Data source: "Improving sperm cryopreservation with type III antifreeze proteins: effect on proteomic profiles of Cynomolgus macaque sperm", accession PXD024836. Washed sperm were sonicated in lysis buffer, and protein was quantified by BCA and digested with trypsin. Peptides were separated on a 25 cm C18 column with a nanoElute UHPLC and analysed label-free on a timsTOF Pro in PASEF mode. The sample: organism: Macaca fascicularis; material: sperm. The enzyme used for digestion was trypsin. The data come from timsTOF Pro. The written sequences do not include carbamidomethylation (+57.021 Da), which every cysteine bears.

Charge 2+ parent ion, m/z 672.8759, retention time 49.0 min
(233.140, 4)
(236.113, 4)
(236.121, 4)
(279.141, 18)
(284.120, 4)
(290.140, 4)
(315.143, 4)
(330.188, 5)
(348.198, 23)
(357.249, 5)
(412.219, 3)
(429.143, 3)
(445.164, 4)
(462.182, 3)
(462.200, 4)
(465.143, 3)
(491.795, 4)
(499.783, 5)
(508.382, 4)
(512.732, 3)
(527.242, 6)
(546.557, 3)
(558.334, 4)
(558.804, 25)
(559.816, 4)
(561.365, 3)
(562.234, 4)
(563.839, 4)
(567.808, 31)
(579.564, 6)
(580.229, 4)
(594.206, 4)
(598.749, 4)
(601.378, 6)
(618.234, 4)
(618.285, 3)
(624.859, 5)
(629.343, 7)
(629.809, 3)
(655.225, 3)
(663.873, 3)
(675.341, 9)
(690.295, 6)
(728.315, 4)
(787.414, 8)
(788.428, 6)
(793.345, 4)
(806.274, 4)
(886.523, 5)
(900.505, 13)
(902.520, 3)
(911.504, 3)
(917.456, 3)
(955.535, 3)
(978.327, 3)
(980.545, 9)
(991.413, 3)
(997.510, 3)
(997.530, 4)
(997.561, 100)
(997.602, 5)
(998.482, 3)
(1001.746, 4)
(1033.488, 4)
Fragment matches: {"290.140": "y2", "330.188": "b3-18", "348.198": "b3", "445.164": "y4-17", "462.200": "y4", "558.334": "b5", "558.804": "y10-18^2", "567.808": "y10^2", "663.873": "parent-18^2", "787.414": "y7", "900.505": "y8", "980.545": "y9-17", "997.561": "y9"}
Putative peptide: PIHPIIIVGDDR (confidence 0.80)
Neutral mass: 1343.737 Da